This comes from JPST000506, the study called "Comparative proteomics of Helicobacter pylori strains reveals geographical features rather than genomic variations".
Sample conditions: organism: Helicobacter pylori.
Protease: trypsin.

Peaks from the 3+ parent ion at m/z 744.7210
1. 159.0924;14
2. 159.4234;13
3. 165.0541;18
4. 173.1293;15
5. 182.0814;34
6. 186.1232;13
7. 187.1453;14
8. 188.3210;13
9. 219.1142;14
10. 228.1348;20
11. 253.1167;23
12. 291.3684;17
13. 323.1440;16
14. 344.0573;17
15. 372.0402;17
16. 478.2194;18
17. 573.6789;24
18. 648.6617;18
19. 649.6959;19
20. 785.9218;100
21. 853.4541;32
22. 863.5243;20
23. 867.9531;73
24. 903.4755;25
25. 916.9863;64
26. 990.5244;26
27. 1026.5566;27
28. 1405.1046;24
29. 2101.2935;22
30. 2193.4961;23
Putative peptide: LEYRRLYSVYLNYVFAY
Match confidence: probable, 90%
Runners-up: n/a
Modified residues: none
Chemical formula: C109H154N24O27
Theoretical neutral mass: 2231.1415 Da
Precursor error: -0.2 ppm
Intensity explained: 32%
Explained peaks: 182.0814 = y1; 253.1167 = y2; 785.9218 = b12++; 916.9863 = b14++; 990.5244 = b15++